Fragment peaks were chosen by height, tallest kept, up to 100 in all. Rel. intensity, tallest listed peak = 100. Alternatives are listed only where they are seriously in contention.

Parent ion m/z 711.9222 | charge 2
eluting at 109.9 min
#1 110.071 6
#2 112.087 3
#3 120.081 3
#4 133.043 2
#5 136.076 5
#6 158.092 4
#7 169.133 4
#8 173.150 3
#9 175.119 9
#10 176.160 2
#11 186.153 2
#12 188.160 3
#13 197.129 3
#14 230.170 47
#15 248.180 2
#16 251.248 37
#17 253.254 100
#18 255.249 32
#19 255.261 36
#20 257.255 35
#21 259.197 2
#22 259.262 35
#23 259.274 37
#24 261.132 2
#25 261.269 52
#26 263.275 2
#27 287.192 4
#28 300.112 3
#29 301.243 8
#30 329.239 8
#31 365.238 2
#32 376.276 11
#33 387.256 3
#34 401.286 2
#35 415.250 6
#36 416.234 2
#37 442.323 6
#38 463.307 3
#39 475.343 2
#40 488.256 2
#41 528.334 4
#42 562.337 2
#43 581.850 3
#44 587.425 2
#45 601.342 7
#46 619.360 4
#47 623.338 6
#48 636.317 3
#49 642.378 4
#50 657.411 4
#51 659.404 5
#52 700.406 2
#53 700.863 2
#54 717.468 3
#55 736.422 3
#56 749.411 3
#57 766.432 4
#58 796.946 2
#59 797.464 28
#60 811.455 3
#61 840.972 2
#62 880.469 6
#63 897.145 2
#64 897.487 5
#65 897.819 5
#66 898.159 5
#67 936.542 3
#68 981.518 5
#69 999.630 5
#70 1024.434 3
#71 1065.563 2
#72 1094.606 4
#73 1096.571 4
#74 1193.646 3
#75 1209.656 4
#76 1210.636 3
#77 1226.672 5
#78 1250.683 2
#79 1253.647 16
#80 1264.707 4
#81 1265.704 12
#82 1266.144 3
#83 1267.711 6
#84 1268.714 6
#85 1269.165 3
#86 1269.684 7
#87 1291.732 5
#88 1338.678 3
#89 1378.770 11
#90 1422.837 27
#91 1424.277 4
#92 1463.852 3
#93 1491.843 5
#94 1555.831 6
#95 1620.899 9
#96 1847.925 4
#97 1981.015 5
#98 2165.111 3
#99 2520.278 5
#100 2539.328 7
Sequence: (tmt)-VLTNFGGEK(tmt)
Posterior probability: 90%
Modifications: a TMT 6/10/11-plex tag on the N-terminus and a TMT 6/10/11-plex tag on K9
Monoisotopic mass: 1421.8284 Da
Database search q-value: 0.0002
From protein: Chromodomain-helicase-DNA-binding protein 4 (MGAL_10B093480, A0A8B6G4I7)
Protein positions: 160-168
Protein's organism: Mytilus galloprovincialis
Precursor neutral mass: 1421.830 Da
Marked peaks:
230.170,whole tag
1422.837,parent
376.276,y(1)
329.239,b(1)
301.243,a(1)
601.342,y(4)-H2O
880.469,y(6)
442.323,b(2)
981.518,y(7)
766.432,y(5)
657.411,b(4)
1094.606,y(8)
619.360,y(4)
120.081,F immonium
749.411,y(5)-NH3
562.337,y(3)

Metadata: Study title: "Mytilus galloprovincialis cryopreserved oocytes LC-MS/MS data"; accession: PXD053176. The sample was prepared from Mytilus galloprovincialis. The sample: material: oocytes; multiplexed conditions: seawater control, DMSO 1.5 M, ethylene glycol 1.5 M, each cryoprotectant with flash freezing or monitored slow freezing; fraction: 6. Proteolytic enzyme: trypsin. Measured on LTQ Orbitrap Elite.